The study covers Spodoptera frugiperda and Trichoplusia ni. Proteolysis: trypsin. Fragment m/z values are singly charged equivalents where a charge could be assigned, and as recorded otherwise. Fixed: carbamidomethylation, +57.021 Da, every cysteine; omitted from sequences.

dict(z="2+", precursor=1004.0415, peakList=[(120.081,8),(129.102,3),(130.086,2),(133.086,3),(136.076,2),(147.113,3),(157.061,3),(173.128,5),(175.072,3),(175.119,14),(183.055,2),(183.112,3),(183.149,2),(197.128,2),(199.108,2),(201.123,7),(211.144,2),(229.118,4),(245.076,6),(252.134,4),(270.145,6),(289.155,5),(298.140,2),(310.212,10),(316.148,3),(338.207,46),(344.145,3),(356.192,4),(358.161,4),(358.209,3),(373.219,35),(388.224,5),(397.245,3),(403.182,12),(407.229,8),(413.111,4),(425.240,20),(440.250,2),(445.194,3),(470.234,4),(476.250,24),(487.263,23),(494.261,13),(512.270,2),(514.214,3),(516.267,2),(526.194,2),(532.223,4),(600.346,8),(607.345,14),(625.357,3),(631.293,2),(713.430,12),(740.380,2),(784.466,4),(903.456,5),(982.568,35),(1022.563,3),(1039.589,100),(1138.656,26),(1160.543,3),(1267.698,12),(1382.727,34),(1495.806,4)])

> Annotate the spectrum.
175.119 = y(1) | 373.219 = y(3) | 487.263 = y(4) | 600.346 = y(5) | 713.430 = y(6) | 784.466 = y(7) | 982.568 = y(9) | 1039.589 = y(10) | 1138.656 = y(11) | 1267.698 = y(12) | 1382.727 = y(13) | 1495.806 = y(14) | 338.207 = b(3) | 425.240 = b(4) | 512.270 = b(5) | 625.357 = b(6) | 740.380 = b(7) | 356.192 = y(3)-NH3 | 470.234 = y(4)-NH3 | 1022.563 = y(10)-NH3 | 407.229 = b(4)-H2O | 494.261 = b(5)-H2O | 607.345 = b(6)-H2O | 197.128 = a(2) | 310.212 = a(3) | 397.245 = a(4) | 157.061 = int(SS-H2O) | 173.128 = int(IS-CO) | 175.072 = int(SS) | 183.112 = int(IS-H2O) | 199.108 = int(PT) | 201.123 = int(IS) | 229.118 = int(ID) | 245.076 = int(DE) | 252.134 = int(PTA-H2O) | 270.145 = int(PTA) | 298.140 = int(SID-H2O) | 316.148 = int(SID) | 344.145 = int(DEV) | 358.161 = int(IDE) | 403.182 = int(SSID) | 445.194 = int(SIDE)

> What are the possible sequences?
1) [Gln->pyro-Glu]-QIISSIDEVGPTALLNPTR 99%

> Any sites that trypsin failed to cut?
It has none.

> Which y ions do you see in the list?
y1, y3, y4, y5, y6, y7, y9, y10, y11, y12, y13 and y14.

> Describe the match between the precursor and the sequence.
The error is 0.0 ppm relative to the theoretical m/z of 1004.0415.